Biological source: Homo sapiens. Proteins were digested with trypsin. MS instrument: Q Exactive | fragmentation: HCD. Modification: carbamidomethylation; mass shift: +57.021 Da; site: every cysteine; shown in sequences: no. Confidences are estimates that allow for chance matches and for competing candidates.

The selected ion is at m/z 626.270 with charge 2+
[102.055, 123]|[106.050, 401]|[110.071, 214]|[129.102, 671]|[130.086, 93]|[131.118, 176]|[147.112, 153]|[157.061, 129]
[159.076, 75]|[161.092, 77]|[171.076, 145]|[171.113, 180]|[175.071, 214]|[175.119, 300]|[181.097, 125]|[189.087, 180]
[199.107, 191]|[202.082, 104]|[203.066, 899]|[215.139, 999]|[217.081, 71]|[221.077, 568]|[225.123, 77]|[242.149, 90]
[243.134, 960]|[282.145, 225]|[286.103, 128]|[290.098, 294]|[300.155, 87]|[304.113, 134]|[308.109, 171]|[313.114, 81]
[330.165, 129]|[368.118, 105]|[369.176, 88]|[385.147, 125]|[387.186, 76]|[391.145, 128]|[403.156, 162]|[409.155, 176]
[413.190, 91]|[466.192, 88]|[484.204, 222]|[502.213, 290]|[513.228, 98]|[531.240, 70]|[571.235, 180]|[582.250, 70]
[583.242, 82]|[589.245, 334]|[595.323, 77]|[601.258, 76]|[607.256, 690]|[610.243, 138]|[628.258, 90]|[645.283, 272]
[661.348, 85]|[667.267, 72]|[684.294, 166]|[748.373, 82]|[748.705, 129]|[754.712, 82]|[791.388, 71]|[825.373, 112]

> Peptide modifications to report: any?
No modification to report.

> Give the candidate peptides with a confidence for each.
LESGGSNPTTSDS
Reliability: high
Competing matches: none in contention

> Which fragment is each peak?
102.055 (imm(E)), 106.050 (y1), 161.092 (internal TS-CO), 171.076 (internal TS-H2O), 171.113 (internal PT-CO), 181.097 (internal PT-H2O), 189.087 (internal TS), 199.107 (internal PT), 202.082 (internal SN), 203.066 (y2-H2O), 215.139 (a2), 217.081 (internal ES), 221.077 (y2), 225.123 (b2-H2O), 243.134 (b2), 282.145 (internal PTT-H2O), 286.103 (internal TSD-H2O), 290.098 (y3-H2O), 300.155 (internal PTT), 304.113 (internal TSD), 308.109 (y3), 330.165 (b3), 369.176 (b4-H2O), 387.186 (b4), 391.145 (y4-H2O), 409.155 (y4), 502.213 (internal PTTSD), 513.228 (b6-H2O), 531.240 (b6), 589.245 (y6-H2O), 607.256 (y6), 628.258 (b7-NH3), 645.283 (b7), 825.373 (b9-H2O)

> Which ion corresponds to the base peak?
At m/z 215.139 the ion is a2, which denotes the first 2 residues (LE), charge 1+, minus CO.

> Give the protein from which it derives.
Protein phosphatase 1 regulatory subunit 12B (PPP1R12B, O60237), residues 837 to 849.

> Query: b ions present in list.
b2, b3, b4, b6 and b7.